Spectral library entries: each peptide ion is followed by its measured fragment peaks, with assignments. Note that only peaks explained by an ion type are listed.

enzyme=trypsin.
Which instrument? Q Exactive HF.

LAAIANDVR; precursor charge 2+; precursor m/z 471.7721
(112.086,11) <Imm-R-NH3>
(157.133,87) <a2>
(158.092,10) <y1-NH3>
(175.118,56) <y1>
(185.128,100) <b2>
(256.165,42) <b3>
(274.186,86) <y2>
(503.260,16) <y4>
(574.293,84) <y5>
(687.376,35) <y6>
(758.412,73) <y7>
(829.449,31) <y8>
Estimated probability: 0.99

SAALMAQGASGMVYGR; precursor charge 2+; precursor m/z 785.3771
(101.071,22) <Imm-Q>
(136.075,65) <Imm-Y>
(159.076,34) <b2>
(175.118,100) <y1>
(230.113,82) <b3>
(343.197,22) <b4>
(769.361,26) <y7>
(840.406,16) <y8>
(897.419,72) <y9>
(1025.470,42) <y10>
(1096.516,65) <y11>
(1227.561,42) <y12>
Estimated probability: 0.99

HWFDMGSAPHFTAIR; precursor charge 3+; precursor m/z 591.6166
(104.053,9) <Imm-M>
(110.071,100) <Imm-H>
(120.080,24) <Imm-F>
(159.091,23) <Imm-W>
(175.118,19) <y1>
(185.128,3) <int(AI)>
(207.124,7) <int(PH-CO)>
(235.119,14) <int(PH)>
(263.102,5) <int(FD)>
(288.202,3) <y2>
(296.149,34) <a2>
(324.144,33) <b2>
(359.240,5) <y3>
(372.710,18) <y6++>
(421.236,16) <y7++>
(460.287,16) <y4>
(528.781,4) <y10++>
(586.238,8) <b4>
(594.298,6) <y11++>
(607.355,38) <y5>
(725.355,6) <y13++>
(744.412,18) <y6>
(774.303,4) <b6>
(841.464,47) <y7>
(843.319,7) <b7-H2O>
(912.502,7) <y8>
(932.361,6) <b8>
(999.528,6) <y9>
(1056.556,13) <y10>
(1302.617,7) <y12>
Estimated probability: 0.99

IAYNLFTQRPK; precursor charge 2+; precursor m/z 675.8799
(101.071,9) <Imm-Q>
(120.080,46) <Imm-F>
(129.102,32) <y1-H2O>
(130.086,10) <y1-NH3>
(136.075,100) <Imm-Y>
(147.112,19) <y1>
(157.133,26) <a2>
(185.128,30) <b2>
(228.133,8) <int(NL)>
(244.164,19) <y2>
(278.112,31) <int(YN)>
(349.148,18) <int(AYN)>
(391.196,10) <int(YNL)>
(400.266,9) <y3>
(462.233,12) <b4>
(502.289,11) <y8++>
(528.322,10) <y4>
(575.305,11) <y9-NH3++>
(583.816,20) <y9++>
(619.335,12) <y10++>
(629.372,44) <y5>
(759.414,9) <y6-NH3>
(776.437,80) <y6>
(889.523,31) <y7>
(986.527,8) <y8-NH3>
(1003.562,39) <y8>
(1149.595,9) <y9-NH3>
(1166.631,25) <y9>
Estimated probability: 0.99